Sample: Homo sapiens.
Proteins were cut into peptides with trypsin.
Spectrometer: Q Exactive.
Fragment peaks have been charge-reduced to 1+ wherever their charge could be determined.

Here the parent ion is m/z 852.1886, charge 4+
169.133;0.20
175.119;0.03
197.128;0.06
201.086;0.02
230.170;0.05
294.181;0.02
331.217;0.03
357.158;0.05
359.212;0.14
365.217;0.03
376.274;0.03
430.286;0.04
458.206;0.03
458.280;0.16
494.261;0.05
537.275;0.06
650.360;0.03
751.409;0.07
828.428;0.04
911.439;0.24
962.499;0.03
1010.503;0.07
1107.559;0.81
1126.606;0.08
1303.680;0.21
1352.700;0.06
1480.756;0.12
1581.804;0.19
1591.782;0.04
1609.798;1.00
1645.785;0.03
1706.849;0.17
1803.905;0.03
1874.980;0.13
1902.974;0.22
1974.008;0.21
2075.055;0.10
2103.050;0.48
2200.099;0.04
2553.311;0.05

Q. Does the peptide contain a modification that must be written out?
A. Yep: a TMT 6/10/11-plex tag on the N-terminus and carbamidomethylation on C23.

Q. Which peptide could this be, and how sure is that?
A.
  [TMT6plex]-EVPGSEAARPEQEPPVAEPVPVC[Carbamidomethyl]TIFSQR (0.99)

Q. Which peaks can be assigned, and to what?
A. 1609.798 -> b13, 1107.559 -> y9, 2103.050 -> b18, 911.439 -> y7, 1902.974 -> b16, 1974.008 -> b17, 1303.680 -> y11, 169.133 -> VP-CO internal, 1581.804 -> a13, 1706.849 -> b14, 458.280 -> b2, 359.212 -> b1, 1874.980 -> a16, 1480.756 -> b12, 2075.055 -> a18, 1126.606 -> b9, 1010.503 -> y8, 751.409 -> y6, 1352.700 -> b11, 197.128 -> VP internal, 537.275 -> y4, 230.170 -> tag ion, 494.261 -> PPVAE internal, 357.158 -> PVC[Carbamidomethyl] internal, 2200.099 -> b19, 1591.782 -> b13-H2O, 430.286 -> a2, 828.428 -> b6, 650.360 -> y5, 1803.905 -> b15, 331.217 -> a1, 365.217 -> PPVA internal, 175.119 -> y1, 458.206 -> PVC[Carbamidomethyl]T internal, 294.181 -> PPV internal, 201.086 -> EA internal

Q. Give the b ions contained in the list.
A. b1, b2, b6, b9, b11, b12, b13, b14, b15, b16, b17, b18 and b19.